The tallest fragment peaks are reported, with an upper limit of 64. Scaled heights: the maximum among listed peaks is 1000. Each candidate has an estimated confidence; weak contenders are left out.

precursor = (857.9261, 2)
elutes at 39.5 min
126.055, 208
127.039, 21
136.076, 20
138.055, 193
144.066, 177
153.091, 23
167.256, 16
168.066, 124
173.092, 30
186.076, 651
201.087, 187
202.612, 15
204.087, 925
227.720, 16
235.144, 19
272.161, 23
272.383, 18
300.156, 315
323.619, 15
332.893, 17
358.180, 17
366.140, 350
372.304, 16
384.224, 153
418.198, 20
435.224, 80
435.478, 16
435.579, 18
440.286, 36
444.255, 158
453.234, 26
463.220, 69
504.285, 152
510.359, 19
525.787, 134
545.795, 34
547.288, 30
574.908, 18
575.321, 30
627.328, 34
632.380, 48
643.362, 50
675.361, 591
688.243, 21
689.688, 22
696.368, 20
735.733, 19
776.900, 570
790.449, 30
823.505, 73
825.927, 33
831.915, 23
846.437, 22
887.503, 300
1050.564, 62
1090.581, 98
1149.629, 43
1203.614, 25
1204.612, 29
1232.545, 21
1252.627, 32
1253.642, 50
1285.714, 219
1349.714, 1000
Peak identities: 504.29 (y4) | 632.38 (y5) | 790.45 (y7) | 887.50 (y8) | 444.26 (y8++) | 1050.56 (y9) | 525.79 (y9++) | 1149.63 (y10) | 575.32 (y10++) | 201.09 (b2) | 300.16 (b3) | 463.22 (b4) | 846.44 (b8) | 1203.61 (b11) | 440.29 (y4-CH4SO) | 823.51 (y8-CH4SO) | 173.09 (a2) | 272.16 (a3) | 435.22 (a4) | 138.06 (HexNAc fragment oxonium) | 144.07 (HexNAc fragment oxonium) | 168.07 (HexNAc-2H2O oxonium) | 186.08 (HexNAc-H2O oxonium) | 204.09 (HexNAc oxonium) | 366.14 (HexHexNAc oxonium) | 675.36 (Y0++) | 776.90 (Y1++) | 1349.71 (Y0) | 825.93 (parent-CH4SO++) | 358.18 (int PM[Oxidation]I) | 384.22 (int PSAK) | 136.08 (immonium Y) | 1204.61 (b11 M+1)
Top hit: AEVYPS[Glycan:O-HexNAc1Hex1]AKPM[Oxidation]IK
Chance of being right: 0.90
Modifications: O-linked sugar of composition HexNAc1Hex1 on S6 and oxidation on M10
Monoisotopic mass: 1713.8383 Da
Mass error: -0.4 ppm
Share of listed intensity explained: 85%
Protein: Golgi integral membrane protein 4 (GOLIM4, O00461)
Observed mass: 1713.838 Da
Stretches of unproven order: A1-E2, S6-A7, P9-I11

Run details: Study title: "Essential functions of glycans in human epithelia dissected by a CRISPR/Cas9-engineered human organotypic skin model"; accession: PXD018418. The material is from Homo sapiens. Sample details: run type: fraction series; strain: N/TERT-1 keratinocytes; material: cells; medium: Keratinocyte Serum-free Medium; extract: Jacalin LWAC O-GalNAc glycopeptide enrichment after neuraminidase; fraction: high pH fraction 3. The protein sample was treated with trypsin for digestion. Data acquired on Orbitrap Fusion Lumos.